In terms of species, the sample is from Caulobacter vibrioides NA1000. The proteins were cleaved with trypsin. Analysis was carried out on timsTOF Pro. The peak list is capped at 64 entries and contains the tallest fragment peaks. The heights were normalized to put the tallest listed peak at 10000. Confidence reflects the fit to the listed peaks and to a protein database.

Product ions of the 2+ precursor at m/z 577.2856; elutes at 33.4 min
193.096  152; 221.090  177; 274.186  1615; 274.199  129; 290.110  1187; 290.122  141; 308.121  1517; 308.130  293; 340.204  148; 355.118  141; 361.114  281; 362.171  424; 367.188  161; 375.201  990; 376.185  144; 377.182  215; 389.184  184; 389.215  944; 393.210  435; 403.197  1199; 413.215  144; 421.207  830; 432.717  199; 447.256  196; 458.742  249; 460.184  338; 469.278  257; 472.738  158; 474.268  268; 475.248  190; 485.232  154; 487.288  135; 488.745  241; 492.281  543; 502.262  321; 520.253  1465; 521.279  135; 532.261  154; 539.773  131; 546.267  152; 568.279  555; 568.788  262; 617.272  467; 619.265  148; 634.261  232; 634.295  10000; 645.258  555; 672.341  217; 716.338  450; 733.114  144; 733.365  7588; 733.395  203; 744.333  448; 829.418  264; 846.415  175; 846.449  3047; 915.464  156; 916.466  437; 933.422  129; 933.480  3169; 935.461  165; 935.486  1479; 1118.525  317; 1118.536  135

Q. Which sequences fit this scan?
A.
1. GYSLVNMDVR: 99%

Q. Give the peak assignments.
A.
634.30	y5
733.37	y6
933.48	y8
846.45	y7
274.19	y2
308.12	b3
520.25	y4
403.20	b4-H2O
290.11	b3-H2O
389.22	y3
421.21	b4
568.28	precursor-H2O 2+
617.27	y5-NH3
716.34	y6-NH3
393.21	a4
460.18	internal VNMD
502.26	b5-H2O
829.42	y7-NH3
221.09	b2
367.19	y6 2+
915.46	y8-H2O
193.10	a2
539.77	y9-H2O 2+

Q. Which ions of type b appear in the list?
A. b2, b3 and b4.

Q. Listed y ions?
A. y2, y3, y4, y5, y6, y7 and y8.

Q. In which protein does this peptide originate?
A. TonB-dependent receptor (CCNA_00210, A0A0H3C4Q2), residues 739 to 748.

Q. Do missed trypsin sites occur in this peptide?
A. It has none.